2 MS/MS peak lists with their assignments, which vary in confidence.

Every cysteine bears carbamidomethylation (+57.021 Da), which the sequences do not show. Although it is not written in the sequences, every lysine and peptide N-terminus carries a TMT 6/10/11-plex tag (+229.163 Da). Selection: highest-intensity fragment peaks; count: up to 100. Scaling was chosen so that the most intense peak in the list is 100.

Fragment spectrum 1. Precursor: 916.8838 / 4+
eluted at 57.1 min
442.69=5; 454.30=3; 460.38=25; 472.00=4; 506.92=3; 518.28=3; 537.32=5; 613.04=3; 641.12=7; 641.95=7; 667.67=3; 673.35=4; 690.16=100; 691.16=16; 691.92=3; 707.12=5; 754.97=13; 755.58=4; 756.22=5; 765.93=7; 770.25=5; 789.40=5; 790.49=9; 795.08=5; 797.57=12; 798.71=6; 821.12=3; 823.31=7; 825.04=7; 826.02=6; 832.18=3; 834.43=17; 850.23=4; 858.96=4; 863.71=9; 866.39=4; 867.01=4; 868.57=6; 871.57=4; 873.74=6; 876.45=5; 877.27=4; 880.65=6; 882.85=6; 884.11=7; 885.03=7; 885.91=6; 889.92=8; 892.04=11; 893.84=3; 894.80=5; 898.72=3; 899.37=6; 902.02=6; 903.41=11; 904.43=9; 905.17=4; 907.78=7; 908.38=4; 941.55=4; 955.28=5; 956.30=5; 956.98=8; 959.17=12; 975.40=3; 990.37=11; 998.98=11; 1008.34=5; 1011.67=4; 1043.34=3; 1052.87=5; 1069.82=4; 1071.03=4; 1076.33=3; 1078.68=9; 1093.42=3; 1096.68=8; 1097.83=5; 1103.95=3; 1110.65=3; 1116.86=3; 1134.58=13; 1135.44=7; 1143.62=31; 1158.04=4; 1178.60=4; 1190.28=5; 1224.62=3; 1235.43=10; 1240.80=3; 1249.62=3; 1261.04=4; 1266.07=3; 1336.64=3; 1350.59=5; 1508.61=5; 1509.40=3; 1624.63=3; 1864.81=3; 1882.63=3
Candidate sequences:
* QCDGVDNCGDGTDEEDCEPPTAQNPHCK selected as M+1 (99%)
Mods: only the fixed ones | Calculated monoisotopic mass: 3662.5020 Da | Neutral mass: 3663.506 Da (M+1 peak)
Matched peaks: 673.35 -> y3, 690.16 -> b4, 691.16 -> b4 iso1, 770.25 -> y4, 789.40 -> b5, 834.43 -> y12(2+), 866.39 -> y5-H2O, 892.04 -> y13(2+), 959.17 -> y23(3+), 998.98 -> b16(2+), 1078.68 -> y16(2+) or b17(2+), 1134.58 -> b18-H2O(2+), 1143.62 -> b18(2+), 1178.60 -> b8, 1235.43 -> b9, 1350.59 -> b10, 1508.61 -> b12

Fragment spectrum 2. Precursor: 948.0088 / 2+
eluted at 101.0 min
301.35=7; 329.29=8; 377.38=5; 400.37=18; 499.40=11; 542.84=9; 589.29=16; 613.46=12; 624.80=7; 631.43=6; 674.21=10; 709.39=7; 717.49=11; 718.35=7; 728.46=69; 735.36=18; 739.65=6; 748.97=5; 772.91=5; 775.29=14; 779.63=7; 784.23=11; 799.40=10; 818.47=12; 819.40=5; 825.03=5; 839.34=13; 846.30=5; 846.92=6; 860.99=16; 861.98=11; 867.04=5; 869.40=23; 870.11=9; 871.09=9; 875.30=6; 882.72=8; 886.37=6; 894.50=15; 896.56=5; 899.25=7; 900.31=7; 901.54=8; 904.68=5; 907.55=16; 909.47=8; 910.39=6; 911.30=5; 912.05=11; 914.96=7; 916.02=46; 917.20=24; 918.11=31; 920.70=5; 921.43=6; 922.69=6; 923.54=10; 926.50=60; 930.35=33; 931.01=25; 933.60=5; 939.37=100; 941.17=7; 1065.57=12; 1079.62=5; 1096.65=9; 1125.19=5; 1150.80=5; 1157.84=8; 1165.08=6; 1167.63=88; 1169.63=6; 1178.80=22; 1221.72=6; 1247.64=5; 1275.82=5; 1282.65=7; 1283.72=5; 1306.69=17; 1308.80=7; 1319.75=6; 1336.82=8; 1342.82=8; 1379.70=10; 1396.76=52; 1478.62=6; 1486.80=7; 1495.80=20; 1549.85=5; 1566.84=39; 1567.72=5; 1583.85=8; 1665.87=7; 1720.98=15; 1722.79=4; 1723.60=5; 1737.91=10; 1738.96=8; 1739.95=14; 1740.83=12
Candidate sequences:
* VAVNDAH[+15.9949]LLQYNHR (75%)
* anything else (25%)
Neutral mass: 1894.003 Da
Matched peaks: 301.35 -> a1, 329.29 -> b1, 400.37 -> b2, 499.40 -> b3, 589.29 -> y4, 613.46 -> b4, 717.49 -> y5, 718.35 -> y5 iso1, 728.46 -> b5, 784.23 -> y13(2+), 799.40 -> b6, 860.99 -> b13(2+), 926.50 -> y7-NH3, 939.37 -> parent-H2O(2+), 1065.57 -> b8, 1079.62 -> y8-NH3, 1096.65 -> y8, 1167.63 -> y9, 1178.80 -> b9, 1282.65 -> y10, 1283.72 -> y10 iso1, 1306.69 -> b10, 1379.70 -> y11-NH3, 1396.76 -> y11, 1495.80 -> y12, 1549.85 -> y13-NH3, 1566.84 -> y13, 1567.72 -> y13 iso1, 1583.85 -> b12, 1720.98 -> b13

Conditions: The sample analysed here came from Mus musculus. Sample details: strain: NIH3T3; material: cell lysate; extract: biotinylated 20(S)-hydroxycholesterol probe pulldown; method: TMT6plex labelling, real-time search. Protein cleavage by trypsin. Fragmentation type: CID. Fragment masses are of low resolution, good to about 0.5 m/z.